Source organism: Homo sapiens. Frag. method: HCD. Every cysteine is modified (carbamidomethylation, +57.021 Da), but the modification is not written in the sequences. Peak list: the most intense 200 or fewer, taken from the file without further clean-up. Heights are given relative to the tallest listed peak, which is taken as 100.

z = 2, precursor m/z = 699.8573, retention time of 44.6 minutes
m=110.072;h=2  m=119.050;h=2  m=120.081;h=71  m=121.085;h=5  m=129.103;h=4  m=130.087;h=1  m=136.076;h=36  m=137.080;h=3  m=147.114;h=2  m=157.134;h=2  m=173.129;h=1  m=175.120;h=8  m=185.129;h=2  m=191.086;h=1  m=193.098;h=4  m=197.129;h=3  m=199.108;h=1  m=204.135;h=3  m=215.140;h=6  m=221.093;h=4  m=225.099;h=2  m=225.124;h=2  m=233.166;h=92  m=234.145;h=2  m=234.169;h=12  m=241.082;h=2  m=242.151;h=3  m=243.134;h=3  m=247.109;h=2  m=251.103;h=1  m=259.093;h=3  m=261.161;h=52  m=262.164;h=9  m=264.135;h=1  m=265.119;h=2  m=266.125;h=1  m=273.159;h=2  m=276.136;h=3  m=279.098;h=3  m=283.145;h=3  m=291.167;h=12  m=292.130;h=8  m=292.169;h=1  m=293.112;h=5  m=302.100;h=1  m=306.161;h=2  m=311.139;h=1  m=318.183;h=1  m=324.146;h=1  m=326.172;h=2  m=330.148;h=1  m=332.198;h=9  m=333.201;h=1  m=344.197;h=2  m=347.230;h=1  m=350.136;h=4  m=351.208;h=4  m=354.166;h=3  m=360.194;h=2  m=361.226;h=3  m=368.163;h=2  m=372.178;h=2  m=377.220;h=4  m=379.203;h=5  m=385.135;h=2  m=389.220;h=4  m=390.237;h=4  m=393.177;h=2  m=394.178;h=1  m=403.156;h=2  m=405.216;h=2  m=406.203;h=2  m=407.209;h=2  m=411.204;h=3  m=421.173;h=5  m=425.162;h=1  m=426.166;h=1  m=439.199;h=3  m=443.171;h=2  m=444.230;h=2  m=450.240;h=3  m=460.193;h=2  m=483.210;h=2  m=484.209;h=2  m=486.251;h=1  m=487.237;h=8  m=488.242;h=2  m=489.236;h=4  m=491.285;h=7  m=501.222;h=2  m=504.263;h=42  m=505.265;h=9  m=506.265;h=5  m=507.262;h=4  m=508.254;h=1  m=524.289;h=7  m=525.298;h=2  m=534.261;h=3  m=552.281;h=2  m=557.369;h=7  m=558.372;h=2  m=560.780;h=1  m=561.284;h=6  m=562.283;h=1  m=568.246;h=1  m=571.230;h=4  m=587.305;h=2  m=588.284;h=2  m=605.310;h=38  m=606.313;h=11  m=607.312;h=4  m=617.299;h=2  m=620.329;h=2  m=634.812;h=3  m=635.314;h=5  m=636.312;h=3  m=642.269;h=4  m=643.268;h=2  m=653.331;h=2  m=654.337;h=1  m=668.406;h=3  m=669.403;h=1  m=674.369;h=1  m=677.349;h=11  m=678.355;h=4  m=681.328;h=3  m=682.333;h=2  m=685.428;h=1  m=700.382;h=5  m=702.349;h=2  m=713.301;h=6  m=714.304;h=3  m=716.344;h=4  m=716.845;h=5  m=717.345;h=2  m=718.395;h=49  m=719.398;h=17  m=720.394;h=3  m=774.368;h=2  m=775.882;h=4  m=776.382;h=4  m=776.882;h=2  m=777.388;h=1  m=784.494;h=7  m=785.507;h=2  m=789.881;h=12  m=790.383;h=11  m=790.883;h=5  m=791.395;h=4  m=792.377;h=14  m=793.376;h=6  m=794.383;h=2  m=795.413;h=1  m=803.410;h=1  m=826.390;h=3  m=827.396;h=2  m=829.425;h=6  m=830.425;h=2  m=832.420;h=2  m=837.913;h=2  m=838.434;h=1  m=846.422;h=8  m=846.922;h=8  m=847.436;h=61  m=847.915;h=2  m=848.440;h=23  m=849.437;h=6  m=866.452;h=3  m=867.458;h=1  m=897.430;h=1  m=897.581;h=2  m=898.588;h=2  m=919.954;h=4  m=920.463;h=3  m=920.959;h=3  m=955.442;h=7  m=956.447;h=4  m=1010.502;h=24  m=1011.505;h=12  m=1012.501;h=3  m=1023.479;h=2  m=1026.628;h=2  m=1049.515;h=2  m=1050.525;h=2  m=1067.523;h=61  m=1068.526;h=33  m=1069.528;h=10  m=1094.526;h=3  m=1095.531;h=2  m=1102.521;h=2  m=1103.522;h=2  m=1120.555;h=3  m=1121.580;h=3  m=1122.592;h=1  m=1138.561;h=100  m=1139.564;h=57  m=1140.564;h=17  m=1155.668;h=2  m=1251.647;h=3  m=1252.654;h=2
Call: FLAGYELTPTMR
Reliability: secure, 99%
Other candidates: nothing close
Precursor mass error: -0.9 ppm
Source protein: Vacuolar protein sorting-associated protein 26B (VPS26B, Q4G0F5)
Precursor neutral mass: 1397.700 Da
Residues whose order the peaks leave open: none
Assigned peaks:
imm F	120.08
imm F 13C	121.09
imm Y	136.08
imm Y 13C	137.08
internal LA-CO	157.13
y1	175.12
internal LA	185.13
internal GY-CO	193.10
internal LT-H2O	197.13
internal TP	199.11
internal LT	215.14
internal GY	221.09
internal EL-H2O	225.12
a2	233.17
a2 13C	234.17
internal LAG	242.15
internal EL	243.13
b2	261.16
b2 13C	262.16
internal YE-CO	265.12
internal AGY	292.13
internal YE	293.11
y2	306.16
internal PTM	330.15
b3	332.20
b3 13C	333.20
internal GYE	350.14
a4	361.23
b4	389.22
internal LAGY	405.22
y3	407.21
internal AGYE	421.17
y4-H2O	486.25
y4-NH3	487.24
y4-NH3 13C	488.24
y4	504.26
y4 13C	505.27
y4 13C2	506.27
a5	524.29
y9^2	534.26
b5	552.28
y10-H2O^2	560.78
y5-H2O	587.31
y5-NH3	588.28
y5	605.31
y5 13C	606.31
y5 13C2	607.31
a6	653.33
a6 13C	654.34
b6	681.33
b6 13C	682.33
y6	718.40
y6 13C	719.40
y7-H2O	829.43
y7-H2O 13C	830.43
y7	847.44
y7 13C	848.44
y7 13C2	849.44
y8	1010.50
y8 13C	1011.51
y8 13C2	1012.50
y9-H2O	1049.52
y9-H2O 13C	1050.53
y9	1067.52
y9 13C	1068.53
y9 13C2	1069.53
y10-H2O	1120.56
y10	1138.56
y10 13C	1139.56
y10 13C2	1140.56
y11	1251.65
y11 13C	1252.65